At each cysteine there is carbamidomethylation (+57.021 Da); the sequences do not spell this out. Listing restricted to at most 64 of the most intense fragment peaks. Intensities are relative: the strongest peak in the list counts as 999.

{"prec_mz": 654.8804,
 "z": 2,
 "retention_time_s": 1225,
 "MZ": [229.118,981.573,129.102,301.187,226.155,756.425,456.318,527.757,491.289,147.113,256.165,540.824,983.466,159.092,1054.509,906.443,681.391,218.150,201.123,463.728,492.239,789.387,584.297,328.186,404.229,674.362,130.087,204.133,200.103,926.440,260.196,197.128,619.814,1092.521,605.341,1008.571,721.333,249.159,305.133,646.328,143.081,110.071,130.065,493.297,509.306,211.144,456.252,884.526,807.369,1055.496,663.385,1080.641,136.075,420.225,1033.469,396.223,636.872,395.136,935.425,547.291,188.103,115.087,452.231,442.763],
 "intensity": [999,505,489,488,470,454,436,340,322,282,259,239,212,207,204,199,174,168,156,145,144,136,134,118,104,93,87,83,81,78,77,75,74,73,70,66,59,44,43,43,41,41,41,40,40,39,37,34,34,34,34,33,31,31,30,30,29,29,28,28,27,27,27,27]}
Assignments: 147.113 -> y1 +K | 204.133 -> y2 +G | 301.187 -> y3 +P | 756.425 -> y8 | 884.526 -> y9 +K | 442.763 -> y9^2 | 981.573 -> y10 +P | 491.289 -> y10^2 | 1080.641 -> y11 +V | 540.824 -> y11^2 | 605.341 -> y12^2 +E | 229.118 -> b2 +VE | 328.186 -> b3 +V | 1008.571 -> b10 | 129.102 -> y1-18 | 130.087 -> y1-17 | 201.123 -> a2 | 197.128 -> internal-VP | 226.155 -> internal-PK
Proposed peptides:
  VEVPKPVASTPGK	near certain, 99%
Chemical formula: C59H101N15O18
Calculated monoisotopic mass: 1307.7449 Da
Mass error: +1.0 ppm
Explained intensity: 54%
Bonds covered: 8 of 12
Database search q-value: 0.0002
Taxon: Psylliodes chrysocephalus
Order not shown by the fragments: P6-T10
Apparently also in the isolation window: AAIAGHDGNVWAK, 2+, precursor 655.34. Ions: 143.081 -> b2 | 218.150 -> y2 | 256.165 -> b3 | 404.229 -> y3 | 674.362 -> y6 | 789.387 -> y7 | 807.369 -> b9 | 906.443 -> b10 | 983.466 -> y9 | 1054.509 -> y10 | 1092.521 -> b11

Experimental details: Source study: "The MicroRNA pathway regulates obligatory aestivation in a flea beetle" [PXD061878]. The sample was prepared from Psylliodes chrysocephalus. The digestion used trypsin. Measured on Q Exactive (HCD).